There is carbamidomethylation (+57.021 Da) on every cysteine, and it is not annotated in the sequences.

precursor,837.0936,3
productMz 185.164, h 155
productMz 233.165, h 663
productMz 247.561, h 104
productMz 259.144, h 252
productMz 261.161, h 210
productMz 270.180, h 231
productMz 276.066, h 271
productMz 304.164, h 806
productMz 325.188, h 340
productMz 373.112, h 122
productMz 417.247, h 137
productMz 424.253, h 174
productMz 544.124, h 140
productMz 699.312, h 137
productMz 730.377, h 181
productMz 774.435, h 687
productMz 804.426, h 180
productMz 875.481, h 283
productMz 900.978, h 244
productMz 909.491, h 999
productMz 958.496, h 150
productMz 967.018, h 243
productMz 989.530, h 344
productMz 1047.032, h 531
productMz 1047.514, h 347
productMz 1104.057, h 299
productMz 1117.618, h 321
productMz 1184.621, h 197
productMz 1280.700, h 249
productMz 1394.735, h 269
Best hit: GVFLCDPLNVNYKNTPSSSGLVK (99%)
Matched intensity: 81%; Backbone bonds with an ion: 12 of 22; Observed mass: 2508.259 Da; Residues whose order the peaks leave open: G1-F3, P7-L8, N9-V10, P16-S19, G20-K23
Assignments:
774.435 y8
875.481 y9
989.530 y10
1117.618 y11
1280.700 y12
1394.735 y13
804.426 y15(2+)
909.491 y17(2+)
967.018 y18(2+)
1047.032 y19(2+)
304.164 b3
417.247 b4
1047.514 b19(2+)
900.978 y17-NH3(2+)
958.496 y18-NH3(2+)
233.165 internal FL-CO
261.161 internal FL
270.180 internal GLV
276.066 internal CD
325.188 internal PLN

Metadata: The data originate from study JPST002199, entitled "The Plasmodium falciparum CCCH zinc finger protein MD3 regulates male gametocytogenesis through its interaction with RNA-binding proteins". The sample: organism: Plasmodium falciparum. Cleaved with trypsin. Fragmentation mode: HCD.